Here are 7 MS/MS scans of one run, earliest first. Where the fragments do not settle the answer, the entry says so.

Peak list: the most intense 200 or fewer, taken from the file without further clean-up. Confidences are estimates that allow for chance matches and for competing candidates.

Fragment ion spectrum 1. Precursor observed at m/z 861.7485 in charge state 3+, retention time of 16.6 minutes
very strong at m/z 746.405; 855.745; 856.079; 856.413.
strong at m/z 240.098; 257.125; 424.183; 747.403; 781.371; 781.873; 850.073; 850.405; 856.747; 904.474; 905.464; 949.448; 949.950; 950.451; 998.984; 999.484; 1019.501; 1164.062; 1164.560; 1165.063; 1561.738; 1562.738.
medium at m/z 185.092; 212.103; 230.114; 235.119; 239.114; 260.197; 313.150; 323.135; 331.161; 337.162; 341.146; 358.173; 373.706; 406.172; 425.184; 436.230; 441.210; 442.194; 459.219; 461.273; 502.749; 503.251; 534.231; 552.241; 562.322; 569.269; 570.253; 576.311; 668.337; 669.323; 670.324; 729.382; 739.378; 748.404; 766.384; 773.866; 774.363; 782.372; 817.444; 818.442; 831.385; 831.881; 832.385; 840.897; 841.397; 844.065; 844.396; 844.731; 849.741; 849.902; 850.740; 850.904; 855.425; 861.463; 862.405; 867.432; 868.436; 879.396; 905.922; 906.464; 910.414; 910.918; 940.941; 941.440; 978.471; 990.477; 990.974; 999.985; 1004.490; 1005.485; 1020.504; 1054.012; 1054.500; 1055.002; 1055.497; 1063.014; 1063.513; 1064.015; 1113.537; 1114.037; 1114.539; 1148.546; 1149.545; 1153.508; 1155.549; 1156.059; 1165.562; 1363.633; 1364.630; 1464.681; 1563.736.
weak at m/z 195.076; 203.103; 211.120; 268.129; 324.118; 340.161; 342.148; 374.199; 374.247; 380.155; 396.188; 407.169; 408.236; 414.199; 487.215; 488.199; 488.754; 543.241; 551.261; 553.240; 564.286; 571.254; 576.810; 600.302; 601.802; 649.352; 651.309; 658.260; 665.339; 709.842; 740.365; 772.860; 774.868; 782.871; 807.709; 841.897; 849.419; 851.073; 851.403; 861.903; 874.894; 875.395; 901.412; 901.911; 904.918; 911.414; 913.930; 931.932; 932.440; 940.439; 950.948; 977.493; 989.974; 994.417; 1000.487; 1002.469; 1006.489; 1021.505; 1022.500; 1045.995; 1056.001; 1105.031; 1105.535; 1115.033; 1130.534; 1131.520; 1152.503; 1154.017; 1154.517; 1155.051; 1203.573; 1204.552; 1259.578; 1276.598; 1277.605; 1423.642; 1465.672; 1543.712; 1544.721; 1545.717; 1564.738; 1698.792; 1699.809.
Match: none found
Seems to contain ions of: QQTTQVAQHPTSQENSAPSTSNLK (3+, m/z 861.42): b2 257.13, y2 260.20, b3 358.17, b4 459.22, y4 461.27, y5 562.32, y6 649.35, y7 746.41, y8 817.44, y9 904.47, b9 1022.50, b14 1564.74

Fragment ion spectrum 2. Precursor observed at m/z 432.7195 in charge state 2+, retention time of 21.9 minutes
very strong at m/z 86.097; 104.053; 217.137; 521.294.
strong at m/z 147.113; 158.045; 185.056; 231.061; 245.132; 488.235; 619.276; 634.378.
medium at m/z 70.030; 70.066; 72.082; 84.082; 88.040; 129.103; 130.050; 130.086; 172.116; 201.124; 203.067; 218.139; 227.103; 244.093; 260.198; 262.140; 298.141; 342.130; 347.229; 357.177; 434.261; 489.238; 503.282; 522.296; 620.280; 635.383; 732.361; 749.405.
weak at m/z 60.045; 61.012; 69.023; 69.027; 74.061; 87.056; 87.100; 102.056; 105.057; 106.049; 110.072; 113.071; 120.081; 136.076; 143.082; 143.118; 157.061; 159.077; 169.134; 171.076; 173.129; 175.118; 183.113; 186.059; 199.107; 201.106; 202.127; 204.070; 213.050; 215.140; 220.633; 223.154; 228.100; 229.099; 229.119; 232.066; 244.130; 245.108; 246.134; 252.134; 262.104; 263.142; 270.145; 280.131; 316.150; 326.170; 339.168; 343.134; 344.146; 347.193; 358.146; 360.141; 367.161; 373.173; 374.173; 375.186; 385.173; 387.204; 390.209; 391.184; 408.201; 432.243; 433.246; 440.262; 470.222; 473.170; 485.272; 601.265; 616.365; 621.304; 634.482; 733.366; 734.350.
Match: ETSADTLK (prob. 45%); or anything else (prob. 55%)
Fragment annotation:
60.05: Imm-S
74.06: Imm-T
84.08: Imm-K-NH3
86.10: Imm-L/I
87.10: Imm-L/I iso1
88.04: Imm-D
102.06: a1
129.10: y1-H2O
130.09: y1-NH3
147.11: y1
260.20: y2
Probably co-isolated: MLMPEDK (2+, m/z 432.20): b2 245.13, y2 262.14, y3 391.18, y4 488.24, y5 619.28, y6 732.36

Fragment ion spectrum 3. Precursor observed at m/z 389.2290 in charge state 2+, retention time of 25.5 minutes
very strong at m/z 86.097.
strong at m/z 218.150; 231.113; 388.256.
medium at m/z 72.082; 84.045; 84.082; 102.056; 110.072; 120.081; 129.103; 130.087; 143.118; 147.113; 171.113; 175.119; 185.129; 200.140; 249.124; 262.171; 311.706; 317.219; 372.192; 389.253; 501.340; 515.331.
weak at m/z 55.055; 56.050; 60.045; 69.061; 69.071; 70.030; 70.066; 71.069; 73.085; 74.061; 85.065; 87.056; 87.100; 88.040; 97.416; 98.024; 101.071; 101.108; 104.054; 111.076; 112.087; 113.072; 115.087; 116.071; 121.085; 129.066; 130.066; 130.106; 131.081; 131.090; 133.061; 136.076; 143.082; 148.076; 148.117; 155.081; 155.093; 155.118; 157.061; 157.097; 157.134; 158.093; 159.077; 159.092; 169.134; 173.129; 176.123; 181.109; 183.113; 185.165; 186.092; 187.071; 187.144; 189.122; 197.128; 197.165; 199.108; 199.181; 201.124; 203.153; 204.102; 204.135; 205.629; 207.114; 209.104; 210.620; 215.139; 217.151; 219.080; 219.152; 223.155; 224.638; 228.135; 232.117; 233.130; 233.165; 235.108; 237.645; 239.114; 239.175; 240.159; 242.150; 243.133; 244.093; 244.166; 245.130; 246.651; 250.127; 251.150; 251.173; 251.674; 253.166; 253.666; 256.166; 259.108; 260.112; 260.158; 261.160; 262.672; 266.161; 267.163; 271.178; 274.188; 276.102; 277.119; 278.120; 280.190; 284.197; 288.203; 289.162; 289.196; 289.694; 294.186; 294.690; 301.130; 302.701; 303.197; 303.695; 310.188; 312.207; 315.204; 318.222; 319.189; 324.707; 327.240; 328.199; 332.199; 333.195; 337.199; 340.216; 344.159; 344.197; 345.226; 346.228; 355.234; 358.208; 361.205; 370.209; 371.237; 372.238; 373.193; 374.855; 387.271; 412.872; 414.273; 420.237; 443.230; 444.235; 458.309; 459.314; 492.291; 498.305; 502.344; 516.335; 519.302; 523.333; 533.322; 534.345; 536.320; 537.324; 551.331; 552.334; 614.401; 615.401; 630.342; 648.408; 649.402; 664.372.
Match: EFIAVAK (prob. 90%)
Elemental formula: C37H60N8O10
Bonds covered: 5 of 6
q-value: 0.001
Protein match: Phosphoserine aminotransferase (serC, Q7N6D6)
Taxon: Photorhabdus laumondii
Fragment annotation:
72.08: Imm-V
73.09: Imm-V iso1
84.05: Imm-E-H2O
84.08: Imm-K-NH3
86.10: Imm-L/I
87.10: Imm-L/I iso1
101.11: Imm-K
102.06: a1
120.08: Imm-F
121.09: Imm-F iso1
129.10: y1-H2O
130.09: y1-NH3
130.11: y1-H2O iso1
131.09: y1-NH3 iso1
143.12: internal-AV-CO
147.11: y1
148.12: y1 iso1
157.13: internal-IA-CO
171.11: internal-AV
185.13: internal-IA
200.14: y2-H2O
201.12: y2-NH3
218.15: y2
219.15: y2 iso1
233.17: internal-FI-CO
242.15: internal-AVA
249.12: a2
250.13: a2 iso1
251.17: y5 2+
251.67: y5 2+ iso1
259.11: b2-H2O
260.11: b2-H2O iso1
261.16: internal-FI
277.12: b2
278.12: b2 iso1
284.20: internal-IAV
317.22: y3
318.22: y3 iso1
324.71: y6 2+
332.20: internal-FIA
355.23: internal-IAVA
372.19: b3-H2O
373.19: b3-H2O iso1
443.23: b4-H2O
444.24: b4-H2O iso1
501.34: y5
502.34: y5 iso1
648.41: y6
649.40: y6 iso1

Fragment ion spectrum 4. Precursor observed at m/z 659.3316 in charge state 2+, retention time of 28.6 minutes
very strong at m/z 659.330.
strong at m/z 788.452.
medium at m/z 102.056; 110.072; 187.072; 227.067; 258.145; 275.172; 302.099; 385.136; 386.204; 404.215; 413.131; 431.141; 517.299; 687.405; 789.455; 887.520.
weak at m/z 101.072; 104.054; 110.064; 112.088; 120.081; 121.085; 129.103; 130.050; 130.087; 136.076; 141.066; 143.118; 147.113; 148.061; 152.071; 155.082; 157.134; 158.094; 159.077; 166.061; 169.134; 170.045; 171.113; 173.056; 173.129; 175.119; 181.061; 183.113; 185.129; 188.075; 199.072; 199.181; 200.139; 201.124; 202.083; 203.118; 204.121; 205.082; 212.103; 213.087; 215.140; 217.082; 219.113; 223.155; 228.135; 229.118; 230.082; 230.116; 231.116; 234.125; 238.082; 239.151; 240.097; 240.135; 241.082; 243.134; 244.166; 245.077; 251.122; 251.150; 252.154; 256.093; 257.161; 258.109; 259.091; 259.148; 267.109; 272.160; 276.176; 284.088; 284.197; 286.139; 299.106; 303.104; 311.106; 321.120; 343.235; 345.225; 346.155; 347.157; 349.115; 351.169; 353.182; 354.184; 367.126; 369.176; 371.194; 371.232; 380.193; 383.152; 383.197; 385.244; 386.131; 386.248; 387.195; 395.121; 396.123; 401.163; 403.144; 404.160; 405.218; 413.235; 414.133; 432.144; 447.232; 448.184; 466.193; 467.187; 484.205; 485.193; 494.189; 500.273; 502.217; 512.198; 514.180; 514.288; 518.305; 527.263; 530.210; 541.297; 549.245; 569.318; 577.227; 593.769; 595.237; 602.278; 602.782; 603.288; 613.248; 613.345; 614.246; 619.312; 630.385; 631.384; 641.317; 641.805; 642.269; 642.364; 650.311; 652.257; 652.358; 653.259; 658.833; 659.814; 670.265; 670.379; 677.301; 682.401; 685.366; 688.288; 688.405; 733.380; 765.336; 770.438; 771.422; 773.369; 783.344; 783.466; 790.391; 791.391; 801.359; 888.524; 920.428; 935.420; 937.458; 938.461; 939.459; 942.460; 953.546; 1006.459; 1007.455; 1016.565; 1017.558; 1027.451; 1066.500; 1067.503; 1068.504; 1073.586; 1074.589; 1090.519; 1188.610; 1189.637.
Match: EQWNETKNLR (prob. 40%); or SLRVNC(cam)PSEQK (prob. 25%); or anything else (prob. 35%)
Different peptides fit this precursor.
Fragment annotation under the best match:
101.07: Imm-Q
102.06: a1
112.09: Imm-R-NH3
158.09: y1-NH3
175.12: y1
230.12: a2
240.10: b2-H2O
241.08: b2-NH3
258.11: b2
650.31: prec-H2O 2+
659.33: prec 2+
670.27: b5-NH3
1188.61: y9
Probably co-isolated: IHEFLQEMNR (2+, m/z 658.83): b2 251.15, b3 380.19, b4 527.26, y4 549.25, y5 677.30, y6 790.39, y7 937.46, y8 1066.50

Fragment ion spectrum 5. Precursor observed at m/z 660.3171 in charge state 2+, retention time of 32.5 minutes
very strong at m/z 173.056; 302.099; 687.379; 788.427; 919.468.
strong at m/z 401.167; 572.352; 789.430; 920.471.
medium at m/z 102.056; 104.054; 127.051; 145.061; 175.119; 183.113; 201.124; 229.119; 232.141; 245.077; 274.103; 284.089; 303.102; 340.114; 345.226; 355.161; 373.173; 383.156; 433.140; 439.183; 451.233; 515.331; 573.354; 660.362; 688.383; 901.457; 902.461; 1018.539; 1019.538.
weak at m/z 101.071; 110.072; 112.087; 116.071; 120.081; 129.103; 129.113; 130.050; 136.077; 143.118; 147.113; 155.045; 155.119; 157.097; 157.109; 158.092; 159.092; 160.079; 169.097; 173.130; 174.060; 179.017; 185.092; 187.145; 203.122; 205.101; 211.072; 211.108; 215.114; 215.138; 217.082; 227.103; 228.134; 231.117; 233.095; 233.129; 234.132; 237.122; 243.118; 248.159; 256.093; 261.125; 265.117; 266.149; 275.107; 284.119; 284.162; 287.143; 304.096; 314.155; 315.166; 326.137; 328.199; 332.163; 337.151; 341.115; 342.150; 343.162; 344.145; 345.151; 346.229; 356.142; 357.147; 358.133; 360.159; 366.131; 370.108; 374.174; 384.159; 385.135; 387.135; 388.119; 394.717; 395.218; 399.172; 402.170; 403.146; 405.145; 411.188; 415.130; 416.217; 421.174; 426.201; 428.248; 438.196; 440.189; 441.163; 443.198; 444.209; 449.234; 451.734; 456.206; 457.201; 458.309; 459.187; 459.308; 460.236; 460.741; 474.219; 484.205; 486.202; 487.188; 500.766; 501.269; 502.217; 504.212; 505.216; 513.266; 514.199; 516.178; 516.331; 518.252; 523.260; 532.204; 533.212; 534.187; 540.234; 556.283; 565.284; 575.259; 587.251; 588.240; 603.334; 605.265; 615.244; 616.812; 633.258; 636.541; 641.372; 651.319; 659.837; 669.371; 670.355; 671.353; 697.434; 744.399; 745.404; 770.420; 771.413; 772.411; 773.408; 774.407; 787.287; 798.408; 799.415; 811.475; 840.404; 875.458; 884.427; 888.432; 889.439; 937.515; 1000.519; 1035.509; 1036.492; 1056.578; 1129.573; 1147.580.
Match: no peptide assigned

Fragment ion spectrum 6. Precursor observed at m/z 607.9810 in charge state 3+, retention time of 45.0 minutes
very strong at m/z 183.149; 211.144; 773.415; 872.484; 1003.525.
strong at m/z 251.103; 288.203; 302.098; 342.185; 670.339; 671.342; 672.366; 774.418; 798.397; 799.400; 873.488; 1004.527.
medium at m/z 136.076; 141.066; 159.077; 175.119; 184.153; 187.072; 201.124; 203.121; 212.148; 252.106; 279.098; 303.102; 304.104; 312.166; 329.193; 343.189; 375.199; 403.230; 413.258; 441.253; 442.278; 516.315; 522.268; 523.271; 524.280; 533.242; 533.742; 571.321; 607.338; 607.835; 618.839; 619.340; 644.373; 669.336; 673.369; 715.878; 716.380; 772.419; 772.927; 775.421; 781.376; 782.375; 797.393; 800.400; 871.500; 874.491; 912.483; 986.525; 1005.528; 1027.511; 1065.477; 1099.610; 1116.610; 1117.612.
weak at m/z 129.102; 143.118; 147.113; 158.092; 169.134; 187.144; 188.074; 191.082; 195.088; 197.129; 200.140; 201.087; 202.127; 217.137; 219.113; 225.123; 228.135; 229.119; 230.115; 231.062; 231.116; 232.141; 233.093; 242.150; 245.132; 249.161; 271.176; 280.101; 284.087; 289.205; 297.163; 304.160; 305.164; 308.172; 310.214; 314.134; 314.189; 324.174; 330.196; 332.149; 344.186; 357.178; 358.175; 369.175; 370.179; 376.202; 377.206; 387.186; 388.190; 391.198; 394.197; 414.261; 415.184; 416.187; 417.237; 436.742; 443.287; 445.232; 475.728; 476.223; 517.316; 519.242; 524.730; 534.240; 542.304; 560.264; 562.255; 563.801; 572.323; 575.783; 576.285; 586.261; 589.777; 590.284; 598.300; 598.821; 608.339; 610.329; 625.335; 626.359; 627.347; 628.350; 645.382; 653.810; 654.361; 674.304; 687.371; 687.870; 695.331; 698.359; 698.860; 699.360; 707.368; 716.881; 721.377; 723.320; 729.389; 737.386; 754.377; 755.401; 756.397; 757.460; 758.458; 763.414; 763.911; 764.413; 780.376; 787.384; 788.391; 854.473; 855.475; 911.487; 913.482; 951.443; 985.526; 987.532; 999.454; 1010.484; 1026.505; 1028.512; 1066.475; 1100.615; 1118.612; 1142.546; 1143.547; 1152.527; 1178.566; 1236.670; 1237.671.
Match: no confident match

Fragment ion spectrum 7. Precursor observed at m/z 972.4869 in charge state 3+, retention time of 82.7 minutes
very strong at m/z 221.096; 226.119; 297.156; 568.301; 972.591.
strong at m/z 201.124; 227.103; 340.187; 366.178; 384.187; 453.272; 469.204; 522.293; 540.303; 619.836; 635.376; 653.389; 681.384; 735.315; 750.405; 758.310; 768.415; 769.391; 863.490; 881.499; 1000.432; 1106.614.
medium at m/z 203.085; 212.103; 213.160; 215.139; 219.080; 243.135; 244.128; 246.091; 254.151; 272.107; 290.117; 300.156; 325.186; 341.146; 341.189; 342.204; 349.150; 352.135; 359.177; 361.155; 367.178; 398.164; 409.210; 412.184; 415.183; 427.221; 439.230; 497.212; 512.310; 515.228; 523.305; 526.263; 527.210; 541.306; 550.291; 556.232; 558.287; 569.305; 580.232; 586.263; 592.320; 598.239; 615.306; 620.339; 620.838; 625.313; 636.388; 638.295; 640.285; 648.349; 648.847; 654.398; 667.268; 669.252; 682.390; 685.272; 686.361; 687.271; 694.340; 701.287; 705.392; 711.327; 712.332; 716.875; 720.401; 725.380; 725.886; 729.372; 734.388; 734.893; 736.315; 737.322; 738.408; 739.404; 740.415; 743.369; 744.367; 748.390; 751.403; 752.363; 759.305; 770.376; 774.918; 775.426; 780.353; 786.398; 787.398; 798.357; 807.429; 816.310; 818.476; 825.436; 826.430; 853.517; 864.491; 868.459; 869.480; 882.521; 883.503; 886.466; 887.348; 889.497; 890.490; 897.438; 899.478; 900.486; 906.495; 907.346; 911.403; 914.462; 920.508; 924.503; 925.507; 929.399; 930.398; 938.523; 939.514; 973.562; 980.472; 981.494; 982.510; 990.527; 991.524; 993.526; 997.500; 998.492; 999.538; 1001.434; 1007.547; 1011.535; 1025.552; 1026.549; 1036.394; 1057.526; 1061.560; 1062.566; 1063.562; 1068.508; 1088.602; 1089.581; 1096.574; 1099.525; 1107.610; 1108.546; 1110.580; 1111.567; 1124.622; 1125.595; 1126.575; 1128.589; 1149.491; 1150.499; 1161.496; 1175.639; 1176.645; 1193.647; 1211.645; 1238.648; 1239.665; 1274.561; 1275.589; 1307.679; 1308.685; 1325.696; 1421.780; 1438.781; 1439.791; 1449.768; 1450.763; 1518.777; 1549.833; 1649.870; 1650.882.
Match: unidentified

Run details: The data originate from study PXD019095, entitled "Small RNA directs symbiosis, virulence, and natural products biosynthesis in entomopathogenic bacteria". The sample derives from Photorhabdus laumondii. Protease used: trypsin. The instrument used was Q Exactive.